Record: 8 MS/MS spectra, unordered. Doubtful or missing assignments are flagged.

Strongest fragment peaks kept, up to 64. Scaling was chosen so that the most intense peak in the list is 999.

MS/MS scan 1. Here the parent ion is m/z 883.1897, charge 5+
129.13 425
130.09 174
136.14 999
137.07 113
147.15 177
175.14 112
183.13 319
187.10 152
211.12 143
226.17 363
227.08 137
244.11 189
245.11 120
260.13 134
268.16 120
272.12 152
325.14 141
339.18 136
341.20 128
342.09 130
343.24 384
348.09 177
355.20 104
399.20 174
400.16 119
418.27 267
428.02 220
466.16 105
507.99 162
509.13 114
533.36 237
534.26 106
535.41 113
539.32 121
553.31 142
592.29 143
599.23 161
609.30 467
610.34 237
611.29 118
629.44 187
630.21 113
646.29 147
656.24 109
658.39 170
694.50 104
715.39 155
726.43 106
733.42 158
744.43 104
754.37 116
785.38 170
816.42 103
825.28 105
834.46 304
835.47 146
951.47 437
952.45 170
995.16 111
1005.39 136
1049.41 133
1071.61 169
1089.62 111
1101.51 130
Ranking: no peptide assigned

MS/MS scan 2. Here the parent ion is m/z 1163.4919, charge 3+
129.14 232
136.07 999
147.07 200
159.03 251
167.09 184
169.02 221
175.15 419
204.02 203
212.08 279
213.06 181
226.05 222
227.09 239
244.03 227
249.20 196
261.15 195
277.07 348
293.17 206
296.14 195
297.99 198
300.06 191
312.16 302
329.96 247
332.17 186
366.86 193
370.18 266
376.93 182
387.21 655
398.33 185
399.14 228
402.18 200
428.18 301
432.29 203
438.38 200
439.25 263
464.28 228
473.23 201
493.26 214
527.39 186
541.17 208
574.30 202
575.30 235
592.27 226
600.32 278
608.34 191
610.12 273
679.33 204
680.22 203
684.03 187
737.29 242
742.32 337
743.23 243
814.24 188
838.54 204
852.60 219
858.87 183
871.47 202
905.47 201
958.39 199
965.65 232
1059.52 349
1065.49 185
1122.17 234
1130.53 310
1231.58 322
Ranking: unknown

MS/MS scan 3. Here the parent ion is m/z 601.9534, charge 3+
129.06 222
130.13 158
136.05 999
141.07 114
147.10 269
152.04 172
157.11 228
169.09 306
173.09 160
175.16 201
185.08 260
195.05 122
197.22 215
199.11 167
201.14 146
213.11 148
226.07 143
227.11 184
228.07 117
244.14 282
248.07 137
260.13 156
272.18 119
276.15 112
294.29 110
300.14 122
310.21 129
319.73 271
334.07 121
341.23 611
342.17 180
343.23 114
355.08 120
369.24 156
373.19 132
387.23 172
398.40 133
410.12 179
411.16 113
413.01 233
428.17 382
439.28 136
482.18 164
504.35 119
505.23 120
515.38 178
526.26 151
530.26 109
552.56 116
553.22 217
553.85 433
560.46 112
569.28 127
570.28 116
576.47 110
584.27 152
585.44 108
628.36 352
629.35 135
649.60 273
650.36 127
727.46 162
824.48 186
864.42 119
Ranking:
1. SPSDLSPES[Phospho]PVLSSPPK: 85%
2. SPSDLS[Phospho]PESPVLSSPPK: 15%
Modifications: phosphorylation on S9
Protein's organism: Mus musculus
Residues whose order the peaks leave open: S1-P2, L5-S9
Matched peaks for the leading candidate:
129.06 222 y1-H2O
130.13 158 n/a
136.05 999 n/a
141.07 114 n/a
147.10 269 y1
152.04 172 n/a
157.11 228 a2
169.09 306 n/a
173.09 160 n/a
175.16 201 n/a
185.08 260 b2
195.05 122 n/a
197.22 215 n/a
199.11 167 n/a
201.14 146 n/a
213.11 148 n/a
226.07 143 n/a
227.11 184 y2-NH3
228.07 117 n/a
244.14 282 y2
248.07 137 n/a
260.13 156 n/a
272.18 119 b3
276.15 112 n/a
294.29 110 n/a
300.14 122 n/a
310.21 129 n/a
319.73 271 n/a
334.07 121 n/a
341.23 611 y3
342.17 180 n/a
343.23 114 n/a
355.08 120 n/a
369.24 156 n/a
373.19 132 n/a
387.23 172 b4
398.40 133 n/a
410.12 179 n/a
411.16 113 n/a
413.01 233 y8 2+
428.17 382 y4
439.28 136 n/a
482.18 164 n/a
504.35 119 n/a
505.23 120 n/a
515.38 178 y5
526.26 151 n/a
530.26 109 n/a
552.56 116 n/a
553.22 217 n/a
553.85 433 n/a
560.46 112 n/a
569.28 127 n/a
570.28 116 n/a
576.47 110 n/a
584.27 152 n/a
585.44 108 n/a
628.36 352 y6
629.35 135 y6 13C
649.60 273 n/a
650.36 127 n/a
727.46 162 y7
824.48 186 y8
864.42 119 n/a

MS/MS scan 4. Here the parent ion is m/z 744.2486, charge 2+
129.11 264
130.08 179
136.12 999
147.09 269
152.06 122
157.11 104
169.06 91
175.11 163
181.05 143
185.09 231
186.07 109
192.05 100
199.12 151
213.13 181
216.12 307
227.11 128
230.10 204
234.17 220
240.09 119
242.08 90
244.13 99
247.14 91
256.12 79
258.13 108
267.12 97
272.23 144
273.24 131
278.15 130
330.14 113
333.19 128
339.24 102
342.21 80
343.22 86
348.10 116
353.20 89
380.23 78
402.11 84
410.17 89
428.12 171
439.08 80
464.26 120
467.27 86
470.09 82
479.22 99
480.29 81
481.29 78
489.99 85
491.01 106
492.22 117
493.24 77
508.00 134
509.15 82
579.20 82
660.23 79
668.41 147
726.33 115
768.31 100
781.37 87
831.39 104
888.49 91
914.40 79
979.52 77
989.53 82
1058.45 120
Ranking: no reliable match

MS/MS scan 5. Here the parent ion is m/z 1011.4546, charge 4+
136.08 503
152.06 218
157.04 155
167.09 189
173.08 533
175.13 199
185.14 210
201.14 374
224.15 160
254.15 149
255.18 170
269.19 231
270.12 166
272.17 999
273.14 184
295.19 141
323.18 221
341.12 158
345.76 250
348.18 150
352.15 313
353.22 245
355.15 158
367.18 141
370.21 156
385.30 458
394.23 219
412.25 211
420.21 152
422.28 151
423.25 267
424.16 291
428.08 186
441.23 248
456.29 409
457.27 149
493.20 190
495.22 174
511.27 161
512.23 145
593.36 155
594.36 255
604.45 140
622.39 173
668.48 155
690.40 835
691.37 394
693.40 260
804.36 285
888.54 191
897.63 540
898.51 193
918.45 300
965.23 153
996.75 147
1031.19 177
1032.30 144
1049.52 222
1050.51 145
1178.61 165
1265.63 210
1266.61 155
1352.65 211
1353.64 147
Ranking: no reliable match

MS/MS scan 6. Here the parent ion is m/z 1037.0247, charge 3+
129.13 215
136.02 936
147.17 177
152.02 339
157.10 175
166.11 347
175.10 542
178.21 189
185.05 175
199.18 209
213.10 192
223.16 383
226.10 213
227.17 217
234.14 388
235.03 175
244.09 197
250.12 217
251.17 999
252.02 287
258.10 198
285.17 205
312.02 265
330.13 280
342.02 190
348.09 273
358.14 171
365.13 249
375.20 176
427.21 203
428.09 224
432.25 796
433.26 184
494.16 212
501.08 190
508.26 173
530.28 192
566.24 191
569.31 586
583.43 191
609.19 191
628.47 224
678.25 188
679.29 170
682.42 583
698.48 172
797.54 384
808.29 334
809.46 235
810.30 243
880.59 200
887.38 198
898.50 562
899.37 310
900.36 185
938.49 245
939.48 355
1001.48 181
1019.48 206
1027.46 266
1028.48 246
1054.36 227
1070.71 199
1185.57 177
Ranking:
1. LHNENAEMDS[Phospho]DS[Phospho]SS[Phospho]S[Phospho]GTETDLHGSLR: 20%
2. LHNENAEMDS[Phospho]DSS[Phospho]S[Phospho]S[Phospho]GTETDLHGSLR: 20%
3. LHNENAEMDS[Phospho]DS[Phospho]S[Phospho]SS[Phospho]GTETDLHGSLR: 20%
4. LHNENAEMDS[Phospho]DS[Phospho]S[Phospho]S[Phospho]SGTETDLHGSLR: 15%
5. other: 25%
Matched peaks for the leading candidate:
129.13 215 n/a
136.02 936 n/a
147.17 177 n/a
152.02 339 n/a
157.10 175 y1-H2O
166.11 347 n/a
175.10 542 y1
178.21 189 n/a
185.05 175 n/a
199.18 209 n/a
213.10 192 n/a
223.16 383 a2
226.10 213 n/a
227.17 217 n/a
234.14 388 n/a
235.03 175 n/a
244.09 197 n/a
250.12 217 n/a
251.17 999 b2
252.02 287 n/a
258.10 198 n/a
285.17 205 y5 2+
312.02 265 n/a
330.13 280 n/a
342.02 190 n/a
348.09 273 n/a
358.14 171 n/a
365.13 249 b3
375.20 176 y3
427.21 203 n/a
428.09 224 n/a
432.25 796 y4
433.26 184 y4 13C
494.16 212 b4
501.08 190 n/a
508.26 173 n/a
530.28 192 n/a
566.24 191 n/a
569.31 586 y5
583.43 191 n/a
609.19 191 n/a
628.47 224 n/a
678.25 188 n/a
679.29 170 n/a
682.42 583 y6
698.48 172 n/a
797.54 384 y7
808.29 334 b7
809.46 235 n/a
810.30 243 n/a
880.59 200 n/a
887.38 198 y15 2+
898.50 562 y8
899.37 310 y8 13C
900.36 185 n/a
938.49 245 n/a
939.48 355 b8
1001.48 181 n/a
1019.48 206 y17-H2O 2+
1027.46 266 y9
1028.48 246 n/a
1054.36 227 b9
1070.71 199 n/a
1185.57 177 y11

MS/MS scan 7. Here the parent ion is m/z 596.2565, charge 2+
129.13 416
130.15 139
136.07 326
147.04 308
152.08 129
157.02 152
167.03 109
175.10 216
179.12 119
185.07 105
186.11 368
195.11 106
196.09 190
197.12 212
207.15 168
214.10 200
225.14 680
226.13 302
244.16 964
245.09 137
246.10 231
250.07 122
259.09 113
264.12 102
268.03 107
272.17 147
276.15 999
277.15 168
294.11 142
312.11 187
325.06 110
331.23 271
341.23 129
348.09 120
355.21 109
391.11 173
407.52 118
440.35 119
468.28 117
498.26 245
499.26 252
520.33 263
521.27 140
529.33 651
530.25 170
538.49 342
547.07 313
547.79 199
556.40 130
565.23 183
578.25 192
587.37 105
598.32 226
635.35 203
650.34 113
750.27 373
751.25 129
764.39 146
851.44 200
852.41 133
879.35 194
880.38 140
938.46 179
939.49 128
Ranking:
1. HSSPSS[Phospho]PTSPK: 80%
2. HSSPS[Phospho]SPTSPK: 20%
Protein's organism: Mus musculus
Matched peaks for the leading candidate:
129.13 416 y1-H2O
130.15 139 n/a
136.07 326 n/a
147.04 308 y1
152.08 129 n/a
157.02 152 n/a
167.03 109 n/a
175.10 216 n/a
179.12 119 n/a
185.07 105 n/a
186.11 368 n/a
195.11 106 n/a
196.09 190 n/a
197.12 212 a2
207.15 168 b2-H2O
214.10 200 n/a
225.14 680 b2
226.13 302 n/a
244.16 964 y2
245.09 137 n/a
246.10 231 n/a
250.07 122 n/a
259.09 113 n/a
264.12 102 n/a
268.03 107 n/a
272.17 147 n/a
276.15 999 n/a
277.15 168 n/a
294.11 142 b3-H2O
312.11 187 b3
325.06 110 n/a
331.23 271 y3
341.23 129 n/a
348.09 120 n/a
355.21 109 n/a
391.11 173 b4-H2O
407.52 118 n/a
440.35 119 n/a
468.28 117 a5
498.26 245 n/a
499.26 252 n/a
520.33 263 n/a
521.27 140 n/a
529.33 651 y5
530.25 170 y5 13C
538.49 342 n/a
547.07 313 parent-H3PO4 2+
547.79 199 n/a
556.40 130 n/a
565.23 183 b6-H3PO4
578.25 192 n/a
587.37 105 parent-H2O 2+
598.32 226 y6-H3PO4
635.35 203 n/a
650.34 113 n/a
750.27 373 n/a
751.25 129 n/a
764.39 146 n/a
851.44 200 n/a
852.41 133 n/a
879.35 194 n/a
880.38 140 y8
938.46 179 n/a
939.49 128 n/a

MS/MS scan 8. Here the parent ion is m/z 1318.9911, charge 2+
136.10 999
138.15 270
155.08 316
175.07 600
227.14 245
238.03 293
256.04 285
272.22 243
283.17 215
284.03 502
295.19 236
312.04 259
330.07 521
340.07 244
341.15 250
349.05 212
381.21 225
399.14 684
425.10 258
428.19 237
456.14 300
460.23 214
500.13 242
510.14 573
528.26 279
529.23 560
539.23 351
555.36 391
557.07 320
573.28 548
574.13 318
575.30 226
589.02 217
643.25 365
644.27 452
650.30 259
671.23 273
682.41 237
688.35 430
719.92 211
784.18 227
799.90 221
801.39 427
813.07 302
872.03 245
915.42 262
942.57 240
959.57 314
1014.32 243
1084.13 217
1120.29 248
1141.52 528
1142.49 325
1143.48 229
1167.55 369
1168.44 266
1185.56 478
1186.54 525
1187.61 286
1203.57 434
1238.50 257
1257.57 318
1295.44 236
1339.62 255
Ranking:
1. TGPGEDEDGEDT[Phospho]APESALDTS[Phospho]LDR: 40%
2. TGPGEDEDGEDT[Phospho]APESALDT[Phospho]SLDR: 25%
3. TGPGEDEDGEDTAPES[Phospho]ALDTS[Phospho]LDR: 10%
4. TGPGEDEDGEDTAPES[Phospho]ALDT[Phospho]SLDR: 10%
5. other: 15%
Protein's organism: Mus musculus
Matched peaks for the leading candidate:
136.10 999 n/a
138.15 270 n/a
155.08 316 n/a
175.07 600 y1
227.14 245 n/a
238.03 293 b3-H2O
256.04 285 b3
272.22 243 y2-H2O
283.17 215 n/a
284.03 502 n/a
295.19 236 b4-H2O
312.04 259 n/a
330.07 521 n/a
340.07 244 n/a
341.15 250 n/a
349.05 212 n/a
381.21 225 n/a
399.14 684 n/a
425.10 258 n/a
428.19 237 n/a
456.14 300 n/a
460.23 214 n/a
500.13 242 n/a
510.14 573 n/a
528.26 279 n/a
529.23 560 a6
539.23 351 b6-H2O
555.36 391 n/a
557.07 320 b6
573.28 548 y5-H3PO4
574.13 318 n/a
575.30 226 n/a
589.02 217 n/a
643.25 365 n/a
644.27 452 n/a
650.30 259 n/a
671.23 273 y5
682.41 237 n/a
688.35 430 y6-H3PO4
719.92 211 n/a
784.18 227 n/a
799.90 221 n/a
801.39 427 b8 or y7-H3PO4
813.07 302 n/a
872.03 245 n/a
915.42 262 n/a
942.57 240 n/a
959.57 314 y9-H3PO4
1014.32 243 n/a
1084.13 217 n/a
1120.29 248 n/a
1141.52 528 n/a
1142.49 325 n/a
1143.48 229 n/a
1167.55 369 n/a
1168.44 266 n/a
1185.56 478 y11-H3PO4 or b12-H3PO4
1186.54 525 y10
1187.61 286 y10 13C
1203.57 434 n/a
1238.50 257 n/a
1257.57 318 n/a
1295.44 236 n/a
1339.62 255 n/a

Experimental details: Species: Mus musculus. Acquired on Orbitrap Fusion Lumos. Fragment masses are of low resolution, good to about 0.5 m/z.